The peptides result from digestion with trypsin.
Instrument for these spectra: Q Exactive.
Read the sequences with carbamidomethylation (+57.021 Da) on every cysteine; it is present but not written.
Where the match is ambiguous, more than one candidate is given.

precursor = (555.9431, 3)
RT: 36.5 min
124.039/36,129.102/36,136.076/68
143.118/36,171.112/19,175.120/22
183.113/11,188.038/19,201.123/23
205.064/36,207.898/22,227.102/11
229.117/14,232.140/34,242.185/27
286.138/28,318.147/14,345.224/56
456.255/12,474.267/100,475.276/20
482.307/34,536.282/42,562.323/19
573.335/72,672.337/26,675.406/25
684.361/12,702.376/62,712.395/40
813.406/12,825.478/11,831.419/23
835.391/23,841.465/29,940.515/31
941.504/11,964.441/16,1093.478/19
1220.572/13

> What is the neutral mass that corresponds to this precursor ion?
The neutral mass is 1664.807 Da, from (m/z − 1.00728) × 3.

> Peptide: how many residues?
It has 14 residues.

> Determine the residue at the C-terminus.
Arginine, written R.

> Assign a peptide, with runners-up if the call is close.
GM[+15.9949]LKPEYEEVELGR
ID confidence: near certain
Other candidates: n/a

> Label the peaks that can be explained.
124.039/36 ?,129.102/36 ?,136.076/68 immonium Y
143.118/36 ?,171.112/19 ?,175.120/22 y1
183.113/11 ?,188.038/19 ?,201.123/23 int(EV-CO)
205.064/36 b2,207.898/22 ?,227.102/11 int(PE)
229.117/14 int(EV),232.140/34 y2,242.185/27 int(LK)
286.138/28 ?,318.147/14 b3,345.224/56 y3
456.255/12 y4-H2O,474.267/100 y4,475.276/20 ?
482.307/34 ?,536.282/42 ?,562.323/19 ?
573.335/72 y5,672.337/26 b6,675.406/25 ?
684.361/12 y6-H2O,702.376/62 y6,712.395/40 ?
813.406/12 y7-H2O,825.478/11 ?,831.419/23 y7
835.391/23 b7,841.465/29 ?,940.515/31 ?
941.504/11 ?,964.441/16 b8,1093.478/19 b9
1220.572/13 y10
Likely co-fragmented peptide: VADITEPLPR (2+), giving b2 171.112, b3 286.138, y4 482.307, y6 712.395, y7 825.478